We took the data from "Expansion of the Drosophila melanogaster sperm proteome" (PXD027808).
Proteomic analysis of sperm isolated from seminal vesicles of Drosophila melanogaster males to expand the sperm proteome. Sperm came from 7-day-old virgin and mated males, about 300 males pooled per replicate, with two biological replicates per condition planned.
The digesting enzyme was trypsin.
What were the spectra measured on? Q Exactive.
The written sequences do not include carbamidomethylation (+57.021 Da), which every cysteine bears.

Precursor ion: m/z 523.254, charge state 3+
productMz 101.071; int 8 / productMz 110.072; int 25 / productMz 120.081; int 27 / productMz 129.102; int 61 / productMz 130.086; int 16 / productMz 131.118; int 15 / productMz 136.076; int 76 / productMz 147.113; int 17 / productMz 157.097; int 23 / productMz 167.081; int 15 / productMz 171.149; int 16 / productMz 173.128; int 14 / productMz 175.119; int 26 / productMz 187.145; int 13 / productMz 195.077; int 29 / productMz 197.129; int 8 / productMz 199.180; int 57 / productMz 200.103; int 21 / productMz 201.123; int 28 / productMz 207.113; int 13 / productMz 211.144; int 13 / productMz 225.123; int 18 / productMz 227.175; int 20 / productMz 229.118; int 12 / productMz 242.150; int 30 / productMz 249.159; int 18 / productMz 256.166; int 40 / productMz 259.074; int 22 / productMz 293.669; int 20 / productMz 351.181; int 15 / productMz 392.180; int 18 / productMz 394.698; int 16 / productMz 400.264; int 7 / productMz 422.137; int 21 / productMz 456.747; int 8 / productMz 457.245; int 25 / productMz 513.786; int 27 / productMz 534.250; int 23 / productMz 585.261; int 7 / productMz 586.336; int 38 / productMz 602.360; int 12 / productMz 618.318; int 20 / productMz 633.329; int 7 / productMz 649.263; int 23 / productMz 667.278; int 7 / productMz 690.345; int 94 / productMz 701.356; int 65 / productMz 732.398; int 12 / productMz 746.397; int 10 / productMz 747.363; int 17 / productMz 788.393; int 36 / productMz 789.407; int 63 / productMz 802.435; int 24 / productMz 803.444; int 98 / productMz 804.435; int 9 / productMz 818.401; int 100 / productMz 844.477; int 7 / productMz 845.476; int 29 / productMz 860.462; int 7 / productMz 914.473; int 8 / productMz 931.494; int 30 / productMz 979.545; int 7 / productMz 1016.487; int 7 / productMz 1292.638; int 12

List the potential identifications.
{"QM(ox)YLDLSN(deam)GERPK": "almost certain, 99%"}

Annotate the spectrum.
mz,ion
101.07,a1
129.10,y1-H2O
130.09,y1-NH3
136.08,imm. Y
147.11,y1
259.07,b2-NH3
293.67,y5++
351.18,y6++
392.18,int. YLD
394.70,y7++
400.26,y3
422.14,b3-NH3
586.34,y5
649.26,b5-H2O
667.28,b5
701.36,y6
788.39,y7
1016.49,y9
1292.64,y11

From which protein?
AT05261p (CG31652, Q58CJ1), residues 442 to 454.

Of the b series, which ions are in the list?
b5.